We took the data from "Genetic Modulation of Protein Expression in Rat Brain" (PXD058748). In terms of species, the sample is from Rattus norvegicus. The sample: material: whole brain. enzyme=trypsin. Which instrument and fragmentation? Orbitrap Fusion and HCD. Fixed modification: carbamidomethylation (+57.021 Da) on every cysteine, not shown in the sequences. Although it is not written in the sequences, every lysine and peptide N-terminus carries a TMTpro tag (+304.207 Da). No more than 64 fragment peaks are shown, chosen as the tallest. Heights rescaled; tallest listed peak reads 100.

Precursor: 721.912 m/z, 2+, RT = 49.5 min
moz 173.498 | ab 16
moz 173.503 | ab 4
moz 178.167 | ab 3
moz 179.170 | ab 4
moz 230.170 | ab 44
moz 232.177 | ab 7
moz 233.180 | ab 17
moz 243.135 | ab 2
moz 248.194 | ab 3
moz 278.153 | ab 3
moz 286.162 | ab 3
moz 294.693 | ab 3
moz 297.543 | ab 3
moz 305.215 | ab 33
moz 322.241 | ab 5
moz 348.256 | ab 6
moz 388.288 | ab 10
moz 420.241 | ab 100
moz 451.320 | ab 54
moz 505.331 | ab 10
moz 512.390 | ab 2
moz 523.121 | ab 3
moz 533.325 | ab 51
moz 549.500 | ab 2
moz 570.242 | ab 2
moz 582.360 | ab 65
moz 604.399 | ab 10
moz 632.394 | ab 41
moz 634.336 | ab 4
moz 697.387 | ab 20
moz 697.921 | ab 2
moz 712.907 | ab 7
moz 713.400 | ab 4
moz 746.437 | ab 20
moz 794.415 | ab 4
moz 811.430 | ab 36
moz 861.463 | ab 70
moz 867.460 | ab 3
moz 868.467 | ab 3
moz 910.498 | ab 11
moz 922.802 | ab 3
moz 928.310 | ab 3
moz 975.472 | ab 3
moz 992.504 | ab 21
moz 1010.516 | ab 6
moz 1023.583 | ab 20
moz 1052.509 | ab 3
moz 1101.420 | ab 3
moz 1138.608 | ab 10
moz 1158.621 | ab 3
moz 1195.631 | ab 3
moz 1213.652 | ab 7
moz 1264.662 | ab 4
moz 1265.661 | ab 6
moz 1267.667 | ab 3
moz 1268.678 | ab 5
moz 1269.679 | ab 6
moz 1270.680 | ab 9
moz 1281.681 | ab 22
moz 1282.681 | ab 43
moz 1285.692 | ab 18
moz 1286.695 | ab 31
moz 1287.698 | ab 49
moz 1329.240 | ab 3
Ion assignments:
451.320,y1 +K
582.360,y2 +M
697.387,y3 +D
811.430,y4 +N
910.498,y5 +V
1023.583,y6 +L
420.241,b1 +D
533.325,b2 +L
632.394,b3 +V
746.437,b4 +N
861.463,b5 +D
992.504,b6 +M
975.472,b6-NH3
505.331,a2
604.399,a3
712.907,parent-H2O^2
713.400,parent-NH3^2
305.215,tag ion
Peptide call: DLVNDMK - 99%
PTMs: only the fixed ones | Cleavages seen: 6 of 6 | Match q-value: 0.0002 | Protein: Annexin A5 (Anxa5, P14668) | Residues whose order the peaks leave open: none